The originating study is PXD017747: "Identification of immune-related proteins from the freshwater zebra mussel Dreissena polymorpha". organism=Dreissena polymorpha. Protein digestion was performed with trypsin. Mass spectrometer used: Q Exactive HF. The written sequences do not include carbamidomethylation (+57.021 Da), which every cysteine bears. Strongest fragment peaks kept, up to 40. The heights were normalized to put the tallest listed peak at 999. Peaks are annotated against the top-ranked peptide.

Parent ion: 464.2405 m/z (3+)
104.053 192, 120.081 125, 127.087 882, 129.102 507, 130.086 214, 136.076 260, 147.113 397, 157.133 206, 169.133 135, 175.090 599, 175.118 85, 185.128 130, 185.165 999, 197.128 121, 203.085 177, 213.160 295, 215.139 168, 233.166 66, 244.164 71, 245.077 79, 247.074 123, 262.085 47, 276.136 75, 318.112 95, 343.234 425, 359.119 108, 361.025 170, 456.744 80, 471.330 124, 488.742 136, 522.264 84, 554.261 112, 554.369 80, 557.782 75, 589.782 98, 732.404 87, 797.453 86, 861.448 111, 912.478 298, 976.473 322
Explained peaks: 147.113 y(1) +K; 343.234 y(3) +PV; 471.330 y(4) +K; 732.404 y(6) +NM(ox); 861.448 y(7) +E; 976.473 y(8) +D; 488.742 y(8)^2+; 554.261 y(9)^2+ +M; 589.782 y(10)^2+ +A; 213.160 b(2) +VL; 129.102 y(1)-H2O; 130.086 y(1)-NH3; 554.369 y(5)-CH4SO; 797.453 y(7)-CH4SO; 912.478 y(8)-CH4SO; 456.744 y(8)-CH4SO^2+; 522.264 y(9)-CH4SO^2+; 557.782 y(10)-CH4SO^2+; 185.165 a(2); 157.133 LA-CO internal; 169.133 PV-CO internal; 175.090 AM-CO internal; 185.128 LA internal; 197.128 PV internal; 203.085 AM internal; 245.077 DE internal; 247.074 MD internal; 262.085 NM(ox) internal; 276.136 M(ox)K internal; 318.112 AMD internal; 359.119 DEN internal; 104.053 Imm-M
Possible identities:
#1 VLAMDENM(ox)KPVK (prob. 99%)
PTMs: oxidation on M8 | Monoisotopic mass: 1389.6996 Da | Intensity explained: 78% | Backbone bonds with an ion: 8 of 11 | Protein: NTR domain-containing protein (DPMN_172131, A0A9D4E2J1) | Taxon: Dreissena polymorpha | Order taken from the database: V1-L2, N7-M8, P10-V11